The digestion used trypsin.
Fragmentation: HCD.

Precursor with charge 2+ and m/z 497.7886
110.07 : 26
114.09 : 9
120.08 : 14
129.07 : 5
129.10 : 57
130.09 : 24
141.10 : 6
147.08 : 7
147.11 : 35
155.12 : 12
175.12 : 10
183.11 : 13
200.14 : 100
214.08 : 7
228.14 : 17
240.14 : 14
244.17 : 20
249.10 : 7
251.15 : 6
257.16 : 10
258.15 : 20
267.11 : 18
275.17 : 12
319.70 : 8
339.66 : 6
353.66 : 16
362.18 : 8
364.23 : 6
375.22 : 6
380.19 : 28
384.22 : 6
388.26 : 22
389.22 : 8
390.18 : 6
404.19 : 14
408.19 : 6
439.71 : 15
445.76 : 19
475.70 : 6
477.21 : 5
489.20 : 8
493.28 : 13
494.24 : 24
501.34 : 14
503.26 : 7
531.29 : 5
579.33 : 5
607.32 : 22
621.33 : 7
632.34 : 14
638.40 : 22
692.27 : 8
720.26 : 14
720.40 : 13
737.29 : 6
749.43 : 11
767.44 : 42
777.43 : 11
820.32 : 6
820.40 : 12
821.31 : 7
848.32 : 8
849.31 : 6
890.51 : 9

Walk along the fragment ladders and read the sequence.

The precursor m/z of 497.7886 at charge 2+ translates to a neutral mass of 993.563 Da.

The y-ion series, read from the C-terminus, with a start of 19.018 (water plus a proton):
y1 147.11: +128.09 = K
y2 275.17: +128.06 = Q
y3 388.26: +113.09 = L/I
y4 501.34: +113.08 = L/I
y5 638.40: +137.06 = H
y6 767.44: +129.04 = E
From: last y ion; to: whole peptide (MH+); difference: 227.13 = maybe A + R, or L/I + N, or Q + V; order not shown

The b ions, taken from the N-terminus, build up from a proton (1.007):
b2 228.14: +227.13 = maybe A + R, or L/I + N, or Q + V; order not shown
b4 494.24: +266.10 = maybe E + H; order not shown
b5 607.32: +113.08 = L/I
b6 720.40: +113.08 = L/I
Step from the final b ion to the whole peptide (MH+ - H2O): 256.16 = maybe K + Q; order not shown

Reading, N- to C-terminus: <gap 227.13>EHLLQK (unresolved stretches are given as masses). Mass does not tell L from I, so L stands for either.

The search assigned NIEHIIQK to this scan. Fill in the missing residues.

NI accounts for the 227.13 gap (calc. 227.127).
Total: 993.561 Da calculated, 993.563 Da from the precursor.

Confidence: 0.99
Fragment matches: 110.07 -> Imm-H | 129.10 -> y1-H2O | 130.09 -> y1-NH3 | 147.11 -> y1 | 200.14 -> a2 | 228.14 -> b2 | 249.10 -> EH-H2O internal | 251.15 -> HI internal | 257.16 -> y2-H2O | 258.15 -> y2-NH3 | 267.11 -> EH internal | 275.17 -> y2 | 319.70 -> y5++ | 362.18 -> IEH-H2O internal | 364.23 -> HII internal | 375.22 -> y6-H2O++ | 380.19 -> IEH internal | 384.22 -> y6++ | 388.26 -> y3 | 477.21 -> b4-NH3 | 493.28 -> IEHI internal | 494.24 -> b4 | 501.34 -> y4 | 579.33 -> a5 | 607.32 -> b5 | 638.40 -> y5 | 720.40 -> b6 | 749.43 -> y6-H2O | 767.44 -> y6